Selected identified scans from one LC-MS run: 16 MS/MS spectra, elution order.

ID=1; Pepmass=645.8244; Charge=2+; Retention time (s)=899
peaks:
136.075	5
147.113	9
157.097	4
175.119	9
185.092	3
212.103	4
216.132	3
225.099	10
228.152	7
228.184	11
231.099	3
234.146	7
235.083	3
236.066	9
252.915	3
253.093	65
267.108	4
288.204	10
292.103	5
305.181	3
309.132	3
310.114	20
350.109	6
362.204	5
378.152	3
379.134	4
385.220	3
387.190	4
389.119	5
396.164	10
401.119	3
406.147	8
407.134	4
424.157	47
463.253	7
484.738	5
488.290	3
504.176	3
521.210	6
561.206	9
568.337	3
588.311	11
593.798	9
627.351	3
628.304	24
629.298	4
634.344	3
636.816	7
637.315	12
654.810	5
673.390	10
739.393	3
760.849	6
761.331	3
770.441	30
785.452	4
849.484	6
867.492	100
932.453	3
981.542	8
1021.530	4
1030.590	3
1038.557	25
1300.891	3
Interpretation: DHGNPPPLTGASK (prob. 99%)
Order not shown by the fragments: P7-L8
Matched peaks:
y9	867.49
b2	253.09
b4	424.16
y8	770.44
y11	1038.56
b3	310.11
parent-NH3++	637.32
y12++	588.31
a2	225.10
a4	396.16
y7	673.39
y1	147.11
b4-H2O	406.15
y10	981.54
y2	234.15
y5	463.25
parent-H2O++	636.82
y9-H2O	849.48
b5	521.21
y4	362.20
b10-H2O++	484.74
b3-H2O	292.10
b4-NH3	407.13
internal NP	212.10
y11-NH3	1021.53
y3	305.18
y2-H2O	216.13
b2-H2O	235.08
internal HGN	309.13

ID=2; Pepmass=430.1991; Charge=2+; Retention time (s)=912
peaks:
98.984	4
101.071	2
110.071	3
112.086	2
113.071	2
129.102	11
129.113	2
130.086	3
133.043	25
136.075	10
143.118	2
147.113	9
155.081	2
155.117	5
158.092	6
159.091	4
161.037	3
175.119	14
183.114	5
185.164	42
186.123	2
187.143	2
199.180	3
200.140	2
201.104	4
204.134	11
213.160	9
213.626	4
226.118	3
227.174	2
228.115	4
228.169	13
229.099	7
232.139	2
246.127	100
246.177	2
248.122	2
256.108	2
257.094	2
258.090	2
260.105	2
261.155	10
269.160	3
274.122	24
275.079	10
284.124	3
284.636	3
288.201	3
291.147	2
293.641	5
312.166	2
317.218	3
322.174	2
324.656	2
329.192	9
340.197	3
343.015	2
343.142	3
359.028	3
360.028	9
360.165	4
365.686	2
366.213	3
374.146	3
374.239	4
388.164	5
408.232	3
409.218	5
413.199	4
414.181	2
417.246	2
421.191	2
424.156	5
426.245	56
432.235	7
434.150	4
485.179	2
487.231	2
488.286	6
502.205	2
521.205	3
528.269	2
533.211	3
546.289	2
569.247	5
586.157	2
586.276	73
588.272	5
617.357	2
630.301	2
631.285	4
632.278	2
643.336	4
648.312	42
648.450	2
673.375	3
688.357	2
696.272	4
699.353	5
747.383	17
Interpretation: C(cam)IC(cam)PPGR (prob. 98%)
Order not shown by the fragments: none
Matched peaks:
a2	246.13
y5	586.28
y4	426.25
a1	133.04
b2	274.12
y1	175.12
y3	329.19
y1-NH3	158.09
y6	699.35
y5++	293.64
y4-NH3	409.22
y5-NH3	569.25
y4++	213.63
b3	434.15
y4-H2O	408.23
y3-NH3	312.17
parent-H2O++	421.19
internal PG	155.08
b2-H2O	256.11
y2	232.14
imm R	129.11
internal C(cam)P	258.09
imm R-NH3	112.09
Further peaks fit a co-eluting peptide: LVC(cam)NINK, 2+, precursor 430.74. Ions: y1 147.11, b2 213.16, y2 261.16, y3 374.24, b4 487.23, y5 648.31, y6 747.38

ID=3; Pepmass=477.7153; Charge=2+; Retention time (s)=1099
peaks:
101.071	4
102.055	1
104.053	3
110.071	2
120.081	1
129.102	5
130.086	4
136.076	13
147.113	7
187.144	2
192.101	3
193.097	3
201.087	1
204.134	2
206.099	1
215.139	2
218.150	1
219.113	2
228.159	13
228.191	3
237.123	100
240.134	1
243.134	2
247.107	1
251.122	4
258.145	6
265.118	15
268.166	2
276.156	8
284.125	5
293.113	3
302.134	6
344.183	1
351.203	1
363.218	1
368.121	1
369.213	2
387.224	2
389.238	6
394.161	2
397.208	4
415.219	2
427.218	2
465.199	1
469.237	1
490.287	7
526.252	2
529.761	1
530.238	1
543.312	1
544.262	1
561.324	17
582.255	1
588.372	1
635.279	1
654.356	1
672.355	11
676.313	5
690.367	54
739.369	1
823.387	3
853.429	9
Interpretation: MFAEEEAK (prob. 90%)
Order not shown by the fragments: A3-E6
Matched peaks:
y1	147.11
y1-H2O	129.10
y6	676.31
y1-NH3	130.09
a2	251.12
imm M	104.05
y7	823.39
imm E	102.06
imm F	120.08
y2	218.15
Further peaks fit a co-eluting peptide: TYEATLEK, 2+, precursor 477.74. Ions: b2 265.12, y2 276.16, y3 389.24, b3 394.16, b4 465.20, y4 490.29, y5 561.32, y6 690.37, y7 853.43

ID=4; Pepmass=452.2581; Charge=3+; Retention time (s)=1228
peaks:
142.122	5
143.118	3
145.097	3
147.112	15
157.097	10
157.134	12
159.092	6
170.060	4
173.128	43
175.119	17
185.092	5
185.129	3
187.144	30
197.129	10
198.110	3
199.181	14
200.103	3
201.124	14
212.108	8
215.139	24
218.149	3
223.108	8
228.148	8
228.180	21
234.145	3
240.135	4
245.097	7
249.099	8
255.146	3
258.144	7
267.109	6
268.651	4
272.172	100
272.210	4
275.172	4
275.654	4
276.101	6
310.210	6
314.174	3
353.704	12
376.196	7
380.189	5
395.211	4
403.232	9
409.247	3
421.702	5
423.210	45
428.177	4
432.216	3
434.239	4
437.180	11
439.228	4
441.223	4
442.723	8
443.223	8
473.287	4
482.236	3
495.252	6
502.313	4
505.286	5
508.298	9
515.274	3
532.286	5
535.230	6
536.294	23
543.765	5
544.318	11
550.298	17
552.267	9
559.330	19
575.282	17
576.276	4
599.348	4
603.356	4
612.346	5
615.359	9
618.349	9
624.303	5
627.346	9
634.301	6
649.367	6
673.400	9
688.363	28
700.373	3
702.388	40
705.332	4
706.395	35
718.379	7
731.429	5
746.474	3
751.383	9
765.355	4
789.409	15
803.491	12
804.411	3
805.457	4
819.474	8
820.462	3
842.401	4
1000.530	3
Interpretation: EHIIGVFGAQKR (prob. 99%)
Order not shown by the fragments: E1-H2, I4-G5, A9-K11
Matched peaks:
y6	706.40
y5	559.33
b5	550.30
y1	175.12
y6++	353.70
y7++	403.23
b2-H2O	249.10
b2	267.11
b6	649.37
b5-H2O	532.29
b3	380.19
y7	805.46
y4	502.31
b5++	275.65

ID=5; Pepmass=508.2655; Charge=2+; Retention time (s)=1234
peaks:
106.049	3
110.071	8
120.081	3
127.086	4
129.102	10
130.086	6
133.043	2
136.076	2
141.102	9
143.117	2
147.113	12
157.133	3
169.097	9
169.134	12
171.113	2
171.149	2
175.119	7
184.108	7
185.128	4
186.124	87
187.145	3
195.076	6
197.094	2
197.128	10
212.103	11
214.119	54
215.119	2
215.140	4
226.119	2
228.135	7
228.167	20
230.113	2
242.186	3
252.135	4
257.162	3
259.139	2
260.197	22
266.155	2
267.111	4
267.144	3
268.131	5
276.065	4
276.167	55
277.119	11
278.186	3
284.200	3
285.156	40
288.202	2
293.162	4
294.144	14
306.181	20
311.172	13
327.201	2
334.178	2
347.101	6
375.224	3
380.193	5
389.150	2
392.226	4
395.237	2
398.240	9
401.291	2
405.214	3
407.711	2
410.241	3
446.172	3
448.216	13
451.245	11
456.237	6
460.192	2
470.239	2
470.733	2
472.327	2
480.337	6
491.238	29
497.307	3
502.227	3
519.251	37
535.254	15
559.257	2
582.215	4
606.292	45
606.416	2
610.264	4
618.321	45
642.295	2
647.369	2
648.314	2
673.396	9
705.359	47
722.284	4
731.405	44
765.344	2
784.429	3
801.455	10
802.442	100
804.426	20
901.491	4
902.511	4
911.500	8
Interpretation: NPVVAC(cam)DLK (prob. 99%)
Order not shown by the fragments: none
Matched peaks:
y6	705.36
y5	606.29
y2	260.20
y7	804.43
y4	535.25
b3-NH3	294.14
b3	311.17
y1	147.11
b2	212.10
y8++	451.25
y1-H2O	129.10
a2	184.11
internal AC(cam)D	347.10
y1-NH3	130.09
b2-NH3	195.08
y4++	268.13
b3-H2O	293.16
b4-H2O	392.23
internal VAC(cam)D	446.17
y3	375.22
b4	410.24
y2-H2O	242.19
internal PVVAC(cam)D	642.30
imm C(cam)	133.04
internal C(cam)DL	389.15
Further peaks fit a co-eluting peptide: NVALVAGDTR, 2+, precursor 508.28. Ions: y1 175.12, b2 214.12, y2 276.17, b3 285.16, b4 398.24, y4 448.22, b5 497.31, y5 519.25, y6 618.32, y7 731.41, y8 802.44

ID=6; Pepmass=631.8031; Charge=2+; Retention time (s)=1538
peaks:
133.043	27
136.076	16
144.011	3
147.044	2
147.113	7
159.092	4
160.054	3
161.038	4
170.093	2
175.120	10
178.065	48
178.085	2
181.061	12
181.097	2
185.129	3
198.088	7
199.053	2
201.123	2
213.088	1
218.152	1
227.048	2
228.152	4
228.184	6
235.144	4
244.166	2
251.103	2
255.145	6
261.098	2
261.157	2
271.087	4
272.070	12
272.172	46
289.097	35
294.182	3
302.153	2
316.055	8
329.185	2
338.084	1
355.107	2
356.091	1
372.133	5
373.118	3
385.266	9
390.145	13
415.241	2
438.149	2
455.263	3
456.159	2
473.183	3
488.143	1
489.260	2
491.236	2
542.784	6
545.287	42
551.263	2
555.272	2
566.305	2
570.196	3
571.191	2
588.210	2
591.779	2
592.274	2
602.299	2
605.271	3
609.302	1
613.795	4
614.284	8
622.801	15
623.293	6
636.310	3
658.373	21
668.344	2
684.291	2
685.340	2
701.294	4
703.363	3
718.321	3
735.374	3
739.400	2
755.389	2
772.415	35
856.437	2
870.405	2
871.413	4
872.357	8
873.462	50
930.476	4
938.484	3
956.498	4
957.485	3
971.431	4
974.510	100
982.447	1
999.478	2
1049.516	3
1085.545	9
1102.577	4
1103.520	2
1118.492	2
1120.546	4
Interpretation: C(cam)QTTNIC(cam)IPR (prob. 99%)
Order not shown by the fragments: C7-I8
Matched peaks:
y8	974.51
y7	873.46
y2	272.17
y4	545.29
b2	289.10
y6	772.42
a1	133.04
y5	658.37
parent-H2O++	622.80
b3	390.15
b2-NH3	272.07
y1	175.12
y9-NH3	1085.55
y2-NH3	255.15
y9-H2O++	542.78
parent-NH3++	623.29
b3-H2O	372.13
b2-H2O	271.09
b6-NH3	701.29
y9	1102.58
y8-H2O	956.50
y8-NH3	957.49
b3-NH3	373.12
b4-H2O	473.18
b6	718.32
y6-NH3	755.39
y7-NH3	856.44
b5-NH3	588.21
internal TNI	329.19

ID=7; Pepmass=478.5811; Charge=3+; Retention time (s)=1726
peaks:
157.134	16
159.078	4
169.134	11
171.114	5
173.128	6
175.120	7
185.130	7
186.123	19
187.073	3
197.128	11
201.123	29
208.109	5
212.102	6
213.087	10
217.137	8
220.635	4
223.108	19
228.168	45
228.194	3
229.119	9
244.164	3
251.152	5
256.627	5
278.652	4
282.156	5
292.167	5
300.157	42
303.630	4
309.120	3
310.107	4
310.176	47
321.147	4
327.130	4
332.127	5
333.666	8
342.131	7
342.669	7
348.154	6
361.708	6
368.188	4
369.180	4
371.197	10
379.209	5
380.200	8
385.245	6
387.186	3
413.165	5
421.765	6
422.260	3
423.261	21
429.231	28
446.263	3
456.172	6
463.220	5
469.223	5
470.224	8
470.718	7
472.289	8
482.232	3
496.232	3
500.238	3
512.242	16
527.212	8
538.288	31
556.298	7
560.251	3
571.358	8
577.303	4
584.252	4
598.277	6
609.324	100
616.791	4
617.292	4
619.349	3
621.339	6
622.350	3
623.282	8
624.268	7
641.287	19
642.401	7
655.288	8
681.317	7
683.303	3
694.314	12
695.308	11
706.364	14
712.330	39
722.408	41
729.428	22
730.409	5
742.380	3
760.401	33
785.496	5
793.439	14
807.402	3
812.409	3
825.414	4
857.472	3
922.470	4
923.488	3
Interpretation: GKNPDEALADIYK (prob. 99%)
Order not shown by the fragments: G1-K2, N3-D5, Y12-K13
Matched peaks:
y5	609.32
y2	310.18
internal LAD	300.16
y6	722.41
b7	712.33
y4	538.29
y3	423.26
b2	186.12
b6	641.29
b5	512.24
internal AL-CO	157.13
y7	793.44
b7-H2O	694.31
b7-NH3	695.31
internal PD	213.09
b6-H2O	623.28
b4-NH3	380.20
internal AL	185.13
b6-NH3	624.27
internal PDE	342.13
internal NPDE	456.17
b7-NH3++	348.15
internal NP	212.10
y6++	361.71
internal ADIY	463.22
b4-H2O	379.21
b3-H2O	282.16
b5++	256.63
internal PDEA	413.17
y2-H2O	292.17
internal AD-CO	159.08
internal NPD	327.13
b8	825.41
b6++	321.15
b8-H2O	807.40
internal AD	187.07
Further peaks fit a co-eluting peptide: DISAVVTPR, 2+, precursor 479.27. Ions: y1 175.12, b2 229.12, b4 387.19, y4 472.29, y5 571.36, y7 729.43

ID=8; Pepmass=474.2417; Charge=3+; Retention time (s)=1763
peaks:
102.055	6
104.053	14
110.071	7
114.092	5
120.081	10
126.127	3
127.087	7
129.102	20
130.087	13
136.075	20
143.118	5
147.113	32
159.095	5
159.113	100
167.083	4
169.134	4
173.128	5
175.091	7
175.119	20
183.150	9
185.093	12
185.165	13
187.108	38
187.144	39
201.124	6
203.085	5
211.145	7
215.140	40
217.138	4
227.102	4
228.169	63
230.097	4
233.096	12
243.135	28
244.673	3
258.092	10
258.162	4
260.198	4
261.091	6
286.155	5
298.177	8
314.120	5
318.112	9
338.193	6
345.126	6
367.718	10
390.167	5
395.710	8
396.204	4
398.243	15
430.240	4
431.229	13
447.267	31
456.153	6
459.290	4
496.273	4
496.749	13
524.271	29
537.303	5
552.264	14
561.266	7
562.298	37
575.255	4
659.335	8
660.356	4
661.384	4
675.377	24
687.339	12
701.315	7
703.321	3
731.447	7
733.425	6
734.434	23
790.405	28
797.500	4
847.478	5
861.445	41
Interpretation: SVIEMADLDGSKR (prob. 99%)
Order not shown by the fragments: S1-V2, G10-K12
Matched peaks:
a2	159.11
y8	861.45
b2	187.11
y5	562.30
y4	447.27
y7	790.41
y6	675.38
y1	175.12
y10-H2O++	552.26
imm M	104.05
y9++	496.75
y8++	431.23
internal MAD	318.11
y7++	395.71
y10++	561.27
imm E	102.06
y6++	338.19
y4-NH3	430.24

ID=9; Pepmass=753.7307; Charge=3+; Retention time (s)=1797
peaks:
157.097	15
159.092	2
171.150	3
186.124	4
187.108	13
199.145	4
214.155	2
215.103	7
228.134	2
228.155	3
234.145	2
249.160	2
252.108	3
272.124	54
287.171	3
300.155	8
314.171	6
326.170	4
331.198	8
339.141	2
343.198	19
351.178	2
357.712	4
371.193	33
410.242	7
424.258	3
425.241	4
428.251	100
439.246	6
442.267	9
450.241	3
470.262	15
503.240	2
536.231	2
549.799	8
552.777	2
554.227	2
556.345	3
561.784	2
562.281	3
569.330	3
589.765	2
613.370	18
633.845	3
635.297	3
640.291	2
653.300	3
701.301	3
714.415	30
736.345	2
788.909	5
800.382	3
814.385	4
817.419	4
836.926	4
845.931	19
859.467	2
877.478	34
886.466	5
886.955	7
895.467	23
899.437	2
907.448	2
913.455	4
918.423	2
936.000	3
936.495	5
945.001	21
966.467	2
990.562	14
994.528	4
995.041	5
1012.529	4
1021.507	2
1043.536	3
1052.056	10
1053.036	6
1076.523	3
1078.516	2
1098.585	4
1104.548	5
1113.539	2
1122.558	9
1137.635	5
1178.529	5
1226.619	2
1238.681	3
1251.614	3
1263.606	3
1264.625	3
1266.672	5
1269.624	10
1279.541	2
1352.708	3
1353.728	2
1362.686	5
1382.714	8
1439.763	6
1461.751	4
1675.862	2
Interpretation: GVDVVVGGHSNTFLYTGKPPSK (prob. 99%)
Order not shown by the fragments: G1-V2, S10-N11, S21-K22
Matched peaks:
y4	428.25
b3	272.12
y8	877.48
b4	371.19
y7	714.42
y17++	895.47
y18++	945.00
y16++	845.93
a4	343.20
y6	613.37
b2	157.10
b5	470.26
y9	990.56
internal VD-CO	187.11
b13	1269.62
y20++	1052.06
a5	442.27
b12	1122.56
y3	331.20
b14	1382.71
y4-H2O	410.24
internal VD	215.10
y17-NH3++	886.96
y3-NH3	314.17
y8++	439.25
y13	1439.76
y17-H2O++	886.47
y18-NH3++	936.50
y14++	788.91
y10	1137.64
b12-H2O	1104.55
y16-H2O++	836.93
y7++	357.71
internal GK	186.12
y15++	817.42
internal VV	199.15
y19++	994.53
y5	556.35
b6	569.33
internal VV-CO	171.15
internal TGK	287.17
b13-H2O	1251.61
y18-H2O++	936.00
y11	1238.68
b12++ 13C	562.28
y20-NH3++	1043.54
internal GGH	252.11
b11	1021.51
b12++	561.78
internal VGGH	351.18
internal HSN	339.14
y8-H2O	859.47
y2	234.15
b12-H2O++	552.78

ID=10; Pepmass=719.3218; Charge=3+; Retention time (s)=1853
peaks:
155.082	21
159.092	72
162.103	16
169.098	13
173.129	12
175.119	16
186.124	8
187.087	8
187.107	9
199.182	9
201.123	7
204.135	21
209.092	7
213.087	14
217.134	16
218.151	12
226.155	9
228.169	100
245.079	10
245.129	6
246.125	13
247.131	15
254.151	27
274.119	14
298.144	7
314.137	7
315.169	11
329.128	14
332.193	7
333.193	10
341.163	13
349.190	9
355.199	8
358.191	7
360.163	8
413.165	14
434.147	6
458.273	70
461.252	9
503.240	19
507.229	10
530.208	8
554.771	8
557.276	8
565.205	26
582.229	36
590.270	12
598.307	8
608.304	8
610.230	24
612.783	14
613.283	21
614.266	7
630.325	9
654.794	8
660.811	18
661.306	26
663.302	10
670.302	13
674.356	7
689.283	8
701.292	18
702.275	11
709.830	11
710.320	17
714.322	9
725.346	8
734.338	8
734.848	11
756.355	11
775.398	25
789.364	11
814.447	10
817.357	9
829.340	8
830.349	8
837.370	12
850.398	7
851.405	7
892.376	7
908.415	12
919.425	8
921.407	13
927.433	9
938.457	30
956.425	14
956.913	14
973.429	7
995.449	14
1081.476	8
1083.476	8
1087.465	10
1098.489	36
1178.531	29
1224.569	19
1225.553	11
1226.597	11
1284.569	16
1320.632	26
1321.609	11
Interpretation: FPAEDEFPDLSGHNNHMAK (prob. 90%)
Order not shown by the fragments: E4-E6, P8-D9, N14-H16, A18-K19
Matched peaks:
y12	1320.63
y12++	660.81
a2	217.13
y17++	956.43
y9	995.45
y18+++	670.30
y2	218.15
y8	908.42
y6	714.32
y3	349.19
b6	689.28
y13-H2O++	725.35
y13++	734.34
y10++	554.77
y16+++	614.27
y2-NH3	201.12
y7	851.41
b2	245.13

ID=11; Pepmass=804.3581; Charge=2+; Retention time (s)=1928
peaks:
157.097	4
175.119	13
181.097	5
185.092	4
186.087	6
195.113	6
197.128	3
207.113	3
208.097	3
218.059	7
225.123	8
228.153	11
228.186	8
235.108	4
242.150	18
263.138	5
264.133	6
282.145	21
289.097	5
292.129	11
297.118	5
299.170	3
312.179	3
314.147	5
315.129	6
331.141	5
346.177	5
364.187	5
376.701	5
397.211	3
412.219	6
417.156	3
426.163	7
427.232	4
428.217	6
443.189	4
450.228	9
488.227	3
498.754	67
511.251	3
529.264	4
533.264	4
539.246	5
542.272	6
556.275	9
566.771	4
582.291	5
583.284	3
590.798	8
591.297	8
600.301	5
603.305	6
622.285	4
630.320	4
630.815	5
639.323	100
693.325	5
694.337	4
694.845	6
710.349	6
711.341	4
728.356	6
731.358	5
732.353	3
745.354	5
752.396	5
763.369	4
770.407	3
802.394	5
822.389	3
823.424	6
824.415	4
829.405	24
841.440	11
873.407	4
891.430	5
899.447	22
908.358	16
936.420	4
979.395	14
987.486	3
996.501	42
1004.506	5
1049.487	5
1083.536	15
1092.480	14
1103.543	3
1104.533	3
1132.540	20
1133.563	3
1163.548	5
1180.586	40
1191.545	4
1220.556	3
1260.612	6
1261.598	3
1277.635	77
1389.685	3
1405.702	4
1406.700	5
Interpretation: AGC(cam)QVIAPSDMMDGR (prob. 90%)
Order not shown by the fragments: A1-C3, P8-G14
Matched peaks:
y8	908.36
y9	979.40
y10	1092.48
y1	175.12
b3	289.10
y11	1191.55
b4	417.16
Further peaks fit a co-eluting peptide: IQGQELTAYQPPSPPAQSGFHR, 3+, precursor 803.74. Ions: b2 242.15, b3 299.17, y2 312.18, b4 427.23, b5 556.28, y6 731.36, b7 770.41, y7 802.39, b8 841.44, y8 899.45, y9 996.50, b9 1004.51, y10 1083.54, y11 1180.59, y12 1277.64, y13 1405.70

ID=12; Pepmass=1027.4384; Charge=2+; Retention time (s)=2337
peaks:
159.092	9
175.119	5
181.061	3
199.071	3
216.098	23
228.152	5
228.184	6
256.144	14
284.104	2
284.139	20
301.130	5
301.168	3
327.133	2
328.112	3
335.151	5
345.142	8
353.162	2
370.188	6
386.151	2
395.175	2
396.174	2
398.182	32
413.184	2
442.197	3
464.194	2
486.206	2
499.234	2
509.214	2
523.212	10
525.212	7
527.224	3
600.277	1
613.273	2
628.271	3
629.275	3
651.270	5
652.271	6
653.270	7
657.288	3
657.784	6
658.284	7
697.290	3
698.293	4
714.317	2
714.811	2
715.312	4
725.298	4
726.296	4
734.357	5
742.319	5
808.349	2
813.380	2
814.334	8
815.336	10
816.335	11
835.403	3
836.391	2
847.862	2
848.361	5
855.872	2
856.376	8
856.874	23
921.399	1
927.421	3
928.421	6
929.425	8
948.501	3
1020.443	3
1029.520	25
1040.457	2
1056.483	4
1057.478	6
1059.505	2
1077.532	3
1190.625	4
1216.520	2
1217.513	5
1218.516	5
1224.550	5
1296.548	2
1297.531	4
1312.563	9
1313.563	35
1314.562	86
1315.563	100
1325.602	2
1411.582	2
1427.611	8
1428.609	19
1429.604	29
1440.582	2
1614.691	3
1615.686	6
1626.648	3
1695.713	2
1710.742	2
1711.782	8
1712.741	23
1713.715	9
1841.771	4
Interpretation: SQEPWNPC(cam)QLYQGMC(cam)R (prob. 90%)
Order not shown by the fragments: S1-Q2, P7-Q9, G13-M14
Matched peaks:
b2	216.10
y4	523.21
y10	1312.56
imm W	159.09
b3	345.14
y6	814.33
y5	651.27
y1	175.12
b6	742.32
y2	335.15
b6-NH3	725.30
b5	628.27
y7	927.42
b4	442.20
b2-NH3	199.07
b3-NH3	328.11
a6	714.32
b3-H2O	327.13
a5	600.28

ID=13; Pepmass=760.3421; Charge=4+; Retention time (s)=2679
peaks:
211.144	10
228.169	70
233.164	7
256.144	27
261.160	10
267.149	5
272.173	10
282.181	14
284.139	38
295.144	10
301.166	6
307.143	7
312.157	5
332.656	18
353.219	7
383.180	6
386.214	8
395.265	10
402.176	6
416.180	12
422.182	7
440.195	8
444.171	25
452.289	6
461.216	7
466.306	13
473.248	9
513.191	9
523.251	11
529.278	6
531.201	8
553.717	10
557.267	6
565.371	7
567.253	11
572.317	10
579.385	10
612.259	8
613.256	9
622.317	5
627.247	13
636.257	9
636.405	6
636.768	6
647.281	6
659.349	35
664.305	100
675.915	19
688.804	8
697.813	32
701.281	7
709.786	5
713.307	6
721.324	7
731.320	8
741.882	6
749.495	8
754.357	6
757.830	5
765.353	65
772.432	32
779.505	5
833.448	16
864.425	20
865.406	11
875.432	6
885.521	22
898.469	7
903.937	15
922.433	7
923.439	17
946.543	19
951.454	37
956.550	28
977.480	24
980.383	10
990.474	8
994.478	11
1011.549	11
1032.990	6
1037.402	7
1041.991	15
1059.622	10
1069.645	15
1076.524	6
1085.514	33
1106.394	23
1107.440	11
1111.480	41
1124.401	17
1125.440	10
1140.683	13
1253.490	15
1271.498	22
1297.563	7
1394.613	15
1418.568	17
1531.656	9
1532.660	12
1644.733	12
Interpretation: TYHTC(cam)TTDGSFFLIPWC(cam)SVTPNYDR (prob. 99%)
Order not shown by the fragments: T1-H3, T4-D8, S10-F11, N22-R25
Matched peaks:
y5	664.31
y6	765.35
y9	1111.48
y8	951.45
y11++	697.81
internal PWC(cam)	444.17
b11	1271.50
y7	864.43
y5++	332.66
b12	1418.57
b11-H2O	1253.49
y11	1394.61
b11-H2O++	627.25
b14	1644.73
b13 13C	1532.66
y4	567.25
b8	980.38
b10-H2O++	553.72
b13	1531.66
b11++	636.26
y11-H2O++	688.80
internal PWC(cam)S	531.20
internal PWC(cam)SVT	731.32
y10	1297.56
b9	1037.40
y12++	754.36
y6++	383.18
b3	402.18
y5-NH3	647.28
y14-H2O++	875.43
b12++	709.79

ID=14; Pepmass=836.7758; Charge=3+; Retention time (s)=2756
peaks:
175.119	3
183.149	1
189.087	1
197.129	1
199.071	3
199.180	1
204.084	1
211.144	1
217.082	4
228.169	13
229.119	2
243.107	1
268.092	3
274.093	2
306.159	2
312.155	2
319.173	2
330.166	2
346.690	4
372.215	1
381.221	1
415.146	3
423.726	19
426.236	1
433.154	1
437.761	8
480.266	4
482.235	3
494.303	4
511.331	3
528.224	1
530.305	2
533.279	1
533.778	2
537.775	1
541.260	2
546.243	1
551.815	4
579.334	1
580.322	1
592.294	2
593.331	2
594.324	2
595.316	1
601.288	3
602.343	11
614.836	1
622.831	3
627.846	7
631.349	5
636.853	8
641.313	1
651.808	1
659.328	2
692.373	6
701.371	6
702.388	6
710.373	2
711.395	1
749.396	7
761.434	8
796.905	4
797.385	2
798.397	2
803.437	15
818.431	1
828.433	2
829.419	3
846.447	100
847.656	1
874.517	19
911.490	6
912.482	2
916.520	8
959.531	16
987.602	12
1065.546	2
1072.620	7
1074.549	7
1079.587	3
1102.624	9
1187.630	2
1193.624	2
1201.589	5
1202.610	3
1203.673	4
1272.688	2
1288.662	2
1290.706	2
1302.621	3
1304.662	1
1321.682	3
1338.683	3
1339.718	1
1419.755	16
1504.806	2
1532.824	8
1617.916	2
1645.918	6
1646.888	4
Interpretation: IPSQIDSGLYLGANYLTATQNLR (prob. 90%)
Order not shown by the fragments: I1-P2, S3-Q4, I5-G8, G12-A13, Q20-L22
Matched peaks:
y7	803.44
y8	916.52
b10	1074.55
y6	702.39
b9	911.49
y5	631.35
y9	1079.59
y12	1321.68
y1	175.12
b8	798.40
y10	1193.62
y4	530.31
b11	1187.63
b4	426.24
y12-NH3	1304.66
a2	183.15
b2	211.14

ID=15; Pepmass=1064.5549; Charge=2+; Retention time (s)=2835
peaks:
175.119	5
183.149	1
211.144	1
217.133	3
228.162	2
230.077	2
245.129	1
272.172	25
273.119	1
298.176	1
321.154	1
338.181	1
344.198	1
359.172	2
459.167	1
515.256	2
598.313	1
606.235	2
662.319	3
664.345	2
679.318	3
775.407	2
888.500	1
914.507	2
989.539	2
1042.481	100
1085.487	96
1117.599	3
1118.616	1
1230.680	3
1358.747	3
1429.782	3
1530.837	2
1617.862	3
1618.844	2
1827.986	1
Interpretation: GDGAPLSTAQLQTLLFGADPR (prob. 99%)
Order not shown by the fragments: G1-G3, P5-L6, G17-D19
Matched peaks:
y2	272.17
y1	175.12
y10	1117.60
y15	1617.86
y6	662.32
y11	1230.68
y13	1429.78
y12	1358.75
y9	989.54
y5	515.26
y14	1530.84
y17++	914.51
y7	775.41
b3	230.08
internal PLS	298.18
y17	1827.99
y8	888.50

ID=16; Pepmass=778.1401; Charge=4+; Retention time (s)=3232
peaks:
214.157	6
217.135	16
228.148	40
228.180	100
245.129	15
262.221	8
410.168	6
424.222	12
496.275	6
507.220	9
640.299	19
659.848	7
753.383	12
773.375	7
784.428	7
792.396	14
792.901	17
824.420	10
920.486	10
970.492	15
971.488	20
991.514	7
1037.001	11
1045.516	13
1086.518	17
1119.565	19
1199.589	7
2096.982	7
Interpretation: QLVGGISEADISEQGVQQALDFALSEYNK (prob. 90%)
Order not shown by the fragments: Q1-E8, A9-D10, I11-L20, S25-E26, Y27-K29
Matched peaks:
y8	971.49
y5	640.30
y9	1086.52
b10	970.49
y3	424.22
y6	753.38
y7	824.42
b8	784.43
a2	214.16

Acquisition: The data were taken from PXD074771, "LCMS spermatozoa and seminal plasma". The sample was taken from Equus caballus. Digested with trypsin. Acquisition details: instrument Q Exactive HF, fragmentation HCD.